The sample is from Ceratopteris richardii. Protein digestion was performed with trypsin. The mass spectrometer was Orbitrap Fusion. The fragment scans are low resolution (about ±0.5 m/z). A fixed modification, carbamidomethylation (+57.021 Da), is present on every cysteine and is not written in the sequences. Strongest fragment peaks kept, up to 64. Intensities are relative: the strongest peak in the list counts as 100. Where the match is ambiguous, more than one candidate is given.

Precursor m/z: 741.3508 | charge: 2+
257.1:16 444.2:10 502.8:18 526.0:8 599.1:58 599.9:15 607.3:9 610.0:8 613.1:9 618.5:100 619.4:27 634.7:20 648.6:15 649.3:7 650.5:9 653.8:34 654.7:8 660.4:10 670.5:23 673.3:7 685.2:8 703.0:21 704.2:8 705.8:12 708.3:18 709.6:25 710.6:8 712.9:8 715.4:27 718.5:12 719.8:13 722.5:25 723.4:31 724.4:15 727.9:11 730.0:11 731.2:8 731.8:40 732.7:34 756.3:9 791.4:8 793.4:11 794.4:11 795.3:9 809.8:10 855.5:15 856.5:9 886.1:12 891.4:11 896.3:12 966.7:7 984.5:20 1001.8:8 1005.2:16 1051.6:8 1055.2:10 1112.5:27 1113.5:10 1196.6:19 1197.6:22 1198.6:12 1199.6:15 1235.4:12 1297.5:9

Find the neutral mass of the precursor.
1480.687 Da, i.e. (m/z − 1.00728) × 2.

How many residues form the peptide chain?
A total of 14 residues.

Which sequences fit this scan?
GQALGAEFEVDM(+15.99)AK
How sure: very strong, 99%

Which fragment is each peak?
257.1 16 b3
444.2 10 unknown
502.8 18 unknown
526.0 8 unknown
599.1 58 unknown
599.9 15 unknown
607.3 9 unknown
610.0 8 unknown
613.1 9 unknown
618.5 100 unknown
619.4 27 unknown
634.7 20 unknown
648.6 15 unknown
649.3 7 y12++
650.5 9 unknown
653.8 34 unknown
654.7 8 unknown
660.4 10 unknown
670.5 23 unknown
673.3 7 unknown
685.2 8 unknown
703.0 21 unknown
704.2 8 unknown
705.8 12 unknown
708.3 18 y6
709.6 25 unknown
710.6 8 unknown
712.9 8 y13++
715.4 27 unknown
718.5 12 unknown
719.8 13 unknown
722.5 25 unknown
723.4 31 unknown
724.4 15 unknown
727.9 11 unknown
730.0 11 unknown
731.2 8 unknown
731.8 40 unknown
732.7 34 unknown
756.3 9 b8-H2O
791.4 8 unknown
793.4 11 unknown
794.4 11 unknown
795.3 9 unknown
809.8 10 unknown
855.5 15 y7
856.5 9 y7 isotope
886.1 12 unknown
891.4 11 unknown
896.3 12 unknown
966.7 7 unknown
984.5 20 y8 or b10-H2O
1001.8 8 unknown
1005.2 16 unknown
1051.6 8 unknown
1055.2 10 unknown
1112.5 27 y10
1113.5 10 y10 isotope
1196.6 19 unknown
1197.6 22 unknown
1198.6 12 unknown
1199.6 15 unknown
1235.4 12 unknown
1297.5 9 unknown

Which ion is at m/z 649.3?
The m/z 649.3 peak is y12++, meaning the last 12 residues (ALGAEFEVDMAK), charge 2+.

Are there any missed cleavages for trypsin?
No missed sites.